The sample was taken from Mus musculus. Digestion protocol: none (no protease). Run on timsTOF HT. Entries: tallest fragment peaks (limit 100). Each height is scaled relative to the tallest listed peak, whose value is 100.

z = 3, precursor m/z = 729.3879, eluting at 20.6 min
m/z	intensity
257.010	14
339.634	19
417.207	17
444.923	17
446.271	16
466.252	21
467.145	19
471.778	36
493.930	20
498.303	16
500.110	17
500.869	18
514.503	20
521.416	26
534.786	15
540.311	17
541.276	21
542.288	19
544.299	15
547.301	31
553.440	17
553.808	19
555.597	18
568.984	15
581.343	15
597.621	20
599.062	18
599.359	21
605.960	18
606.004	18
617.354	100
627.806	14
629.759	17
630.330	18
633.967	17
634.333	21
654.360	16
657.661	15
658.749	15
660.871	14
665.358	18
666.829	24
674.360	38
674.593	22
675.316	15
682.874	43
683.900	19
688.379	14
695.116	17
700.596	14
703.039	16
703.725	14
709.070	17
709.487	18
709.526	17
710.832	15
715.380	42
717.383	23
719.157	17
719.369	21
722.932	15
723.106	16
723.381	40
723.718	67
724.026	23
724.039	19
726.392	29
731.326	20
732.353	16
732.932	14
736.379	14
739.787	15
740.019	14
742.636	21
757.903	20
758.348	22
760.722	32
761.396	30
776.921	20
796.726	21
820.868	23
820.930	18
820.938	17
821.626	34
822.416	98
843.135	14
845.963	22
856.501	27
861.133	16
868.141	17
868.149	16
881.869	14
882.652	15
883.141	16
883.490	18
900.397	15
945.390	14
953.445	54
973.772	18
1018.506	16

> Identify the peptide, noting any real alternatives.
[Acetyl]-SIRVTQKSYKMSTSGPRAF (99%)

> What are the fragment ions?
b10++	617.354
y8	822.416
precursor-NH3+++	723.718
y9	953.445
b11++	682.874
precursor-H2O+++	723.381
b11-NH3++	674.360
b8++	471.778
y5	547.301
b12++	726.392
b12-H2O++	717.383
y10++	541.276
y6	634.333
b5	599.359
b13++	776.921
b4	498.303
b9-H2O++	544.299
b5-H2O	581.343

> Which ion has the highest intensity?
m/z 617.354 is identified as b10++, representing the first 10 residues (SIRVTQKSYK), charge 2+.

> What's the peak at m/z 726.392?
m/z 726.392 is b12++: the first 12 residues (SIRVTQKSYKMS), charge 2+.

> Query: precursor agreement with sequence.
Referenced to the computed m/z of 729.3844, the error is +4.8 ppm.